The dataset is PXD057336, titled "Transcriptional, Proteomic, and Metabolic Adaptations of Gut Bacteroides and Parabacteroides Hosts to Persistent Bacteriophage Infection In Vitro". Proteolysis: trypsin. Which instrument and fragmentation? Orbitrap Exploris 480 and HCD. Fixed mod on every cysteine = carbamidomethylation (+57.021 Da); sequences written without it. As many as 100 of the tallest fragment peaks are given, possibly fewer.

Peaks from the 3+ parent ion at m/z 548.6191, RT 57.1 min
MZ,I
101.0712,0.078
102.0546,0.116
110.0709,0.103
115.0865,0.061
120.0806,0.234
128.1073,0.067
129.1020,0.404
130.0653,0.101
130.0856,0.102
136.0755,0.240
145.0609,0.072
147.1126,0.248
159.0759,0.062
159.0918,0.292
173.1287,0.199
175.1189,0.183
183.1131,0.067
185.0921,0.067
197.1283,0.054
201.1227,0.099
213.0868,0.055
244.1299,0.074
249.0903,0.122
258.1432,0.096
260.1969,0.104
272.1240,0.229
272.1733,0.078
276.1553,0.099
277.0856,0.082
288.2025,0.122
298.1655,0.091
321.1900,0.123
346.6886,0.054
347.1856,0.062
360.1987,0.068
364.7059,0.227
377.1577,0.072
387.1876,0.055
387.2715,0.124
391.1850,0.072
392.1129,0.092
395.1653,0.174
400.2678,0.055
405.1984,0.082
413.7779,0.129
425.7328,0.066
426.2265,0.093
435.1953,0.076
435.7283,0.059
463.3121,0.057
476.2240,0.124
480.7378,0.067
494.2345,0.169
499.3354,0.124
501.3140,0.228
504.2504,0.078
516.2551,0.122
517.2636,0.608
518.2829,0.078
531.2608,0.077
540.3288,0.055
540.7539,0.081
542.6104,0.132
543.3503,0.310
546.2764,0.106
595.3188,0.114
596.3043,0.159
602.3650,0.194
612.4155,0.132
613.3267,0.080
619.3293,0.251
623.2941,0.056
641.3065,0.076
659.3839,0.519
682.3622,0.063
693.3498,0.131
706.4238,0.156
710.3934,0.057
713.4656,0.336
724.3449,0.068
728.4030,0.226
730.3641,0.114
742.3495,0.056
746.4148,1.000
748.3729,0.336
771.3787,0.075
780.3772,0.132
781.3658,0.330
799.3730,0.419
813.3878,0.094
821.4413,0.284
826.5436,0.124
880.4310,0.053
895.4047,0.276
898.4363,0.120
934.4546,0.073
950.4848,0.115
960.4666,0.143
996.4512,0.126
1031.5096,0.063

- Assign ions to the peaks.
  175.1189 = y1+; 288.2025 = y2+; 387.2715 = y3+; 501.3140 = y4+; 602.3650 = y5+; 659.3839 = y6+; 746.4148 = y7+; 395.1653 = b3+; 494.2345 = b4+; 641.3065 = b5+; 742.3495 = b6+; 799.3730 = b7+; 898.4363 = b8+; 321.1900 = y6-H2O++; 728.4030 = y7-H2O+; 364.7059 = y7-H2O++; 377.1577 = b3-H2O+; 476.2240 = b4-H2O+; 623.2941 = b5-H2O+; 724.3449 = b6-H2O+; 781.3658 = b7-H2O+; 391.1850 = b7-H2O++; 880.4310 = b8-H2O+; 102.0546 = a1+; 771.3787 = a7+; 244.1299 = GVS internal; 258.1432 = TGV internal; 101.0712 = immonium Q; 110.0709 = immonium H; 120.0806 = immonium F

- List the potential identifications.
  EQHVFTGVSGTNVLR
Est. probability: 99%
Looks chimeric with: M[Oxidation]EDYPSVLK (2+), giving 147.1126 = y1+; 260.1969 = y2+; 277.0856 = b2+; 392.1129 = b3+; 543.3503 = y5+; 821.4413 = y7+; 950.4848 = y8+